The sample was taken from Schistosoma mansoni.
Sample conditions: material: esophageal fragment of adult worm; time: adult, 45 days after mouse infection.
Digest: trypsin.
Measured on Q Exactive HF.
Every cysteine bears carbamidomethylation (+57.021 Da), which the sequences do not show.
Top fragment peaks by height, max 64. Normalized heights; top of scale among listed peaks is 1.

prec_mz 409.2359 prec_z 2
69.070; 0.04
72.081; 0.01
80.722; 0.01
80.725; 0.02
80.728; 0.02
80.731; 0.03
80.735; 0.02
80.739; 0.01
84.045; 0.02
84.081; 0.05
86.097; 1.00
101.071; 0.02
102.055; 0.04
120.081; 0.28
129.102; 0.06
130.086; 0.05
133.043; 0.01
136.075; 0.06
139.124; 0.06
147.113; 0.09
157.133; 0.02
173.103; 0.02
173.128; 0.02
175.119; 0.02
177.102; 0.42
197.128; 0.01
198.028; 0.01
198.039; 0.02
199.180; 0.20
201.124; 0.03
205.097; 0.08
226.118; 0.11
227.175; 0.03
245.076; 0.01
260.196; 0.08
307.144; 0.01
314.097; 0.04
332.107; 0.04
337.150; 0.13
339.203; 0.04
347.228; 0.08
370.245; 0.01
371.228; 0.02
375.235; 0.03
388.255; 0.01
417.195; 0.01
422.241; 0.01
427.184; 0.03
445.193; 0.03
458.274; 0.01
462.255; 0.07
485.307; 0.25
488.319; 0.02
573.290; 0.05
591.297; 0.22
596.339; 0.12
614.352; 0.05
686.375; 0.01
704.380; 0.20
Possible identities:
* ILEDSLK - medium
* ILEDSIK - very low
Mass alone cannot separate the I and L versions.
Precursor neutral mass: 816.457 Da
Annotation under the best match:
* 147.11 = y1 +K
* 260.20 = y2 +L
* 347.23 = y3 +S
* 462.26 = y4 +D
* 591.30 = y5 +E
* 704.38 = y6 +L
* 227.18 = b2 +IL
* 129.10 = y1-H2O
* 130.09 = y1-NH3
* 573.29 = y5-H2O
* 686.38 = y6-H2O
* 199.18 = a2
* 173.13 = int(SL-CO)
* 201.12 = int(SL)
* 245.08 = int(ED)
* 314.10 = int(EDS-H2O)
* 332.11 = int(EDS)
* 445.19 = int(LEDS)
* 84.05 = immonium E-H2O
* 84.08 = immonium K-NH3
* 86.10 = immonium L/I
* 102.06 = immonium E